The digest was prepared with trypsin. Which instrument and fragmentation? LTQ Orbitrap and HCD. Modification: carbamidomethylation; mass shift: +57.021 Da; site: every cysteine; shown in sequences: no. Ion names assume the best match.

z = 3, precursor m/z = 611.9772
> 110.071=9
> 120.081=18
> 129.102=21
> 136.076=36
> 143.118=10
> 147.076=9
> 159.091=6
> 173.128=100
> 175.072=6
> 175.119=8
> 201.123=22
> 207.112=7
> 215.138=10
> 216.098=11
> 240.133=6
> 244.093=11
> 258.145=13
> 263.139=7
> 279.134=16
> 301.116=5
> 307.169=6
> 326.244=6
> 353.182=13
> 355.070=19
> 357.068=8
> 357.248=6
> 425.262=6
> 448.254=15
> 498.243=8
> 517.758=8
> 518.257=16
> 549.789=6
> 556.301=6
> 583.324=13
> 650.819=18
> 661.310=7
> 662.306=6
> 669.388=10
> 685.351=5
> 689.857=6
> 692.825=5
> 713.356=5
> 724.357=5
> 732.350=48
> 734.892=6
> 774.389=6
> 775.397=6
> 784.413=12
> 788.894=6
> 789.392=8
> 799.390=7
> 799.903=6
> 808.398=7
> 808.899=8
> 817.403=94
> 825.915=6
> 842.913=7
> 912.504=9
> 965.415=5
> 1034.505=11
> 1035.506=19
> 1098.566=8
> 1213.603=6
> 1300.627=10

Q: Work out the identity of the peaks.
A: [(110.071, "immonium H"), (136.076, "immonium Y"), (173.128, "a2"), (175.119, "y1"), (201.123, "b2"), (240.133, "b3-18"), (258.145, "b3"), (425.262, "y3"), (549.789, "y9(2+)"), (556.301, "y4"), (650.819, "y11(2+)"), (669.388, "y5"), (732.350, "y12(2+)"), (784.413, "y6"), (788.894, "y13(2+)"), (789.392, "y13(2+) iso1"), (808.398, "y14-18(2+)"), (808.899, "y14-18(2+) iso1"), (817.403, "y14(2+)"), (912.504, "y7"), (1098.566, "y9"), (1213.603, "y10"), (1300.627, "y11")]

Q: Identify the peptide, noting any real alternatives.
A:
  TVGIYSDADKDLMHLR: very strong
Probably co-isolated: NEGFYADPYLYHEGR (3+, m/z 610.94): b2 244.093, b3 301.116, y4 498.243, y6 774.389, y8 1034.505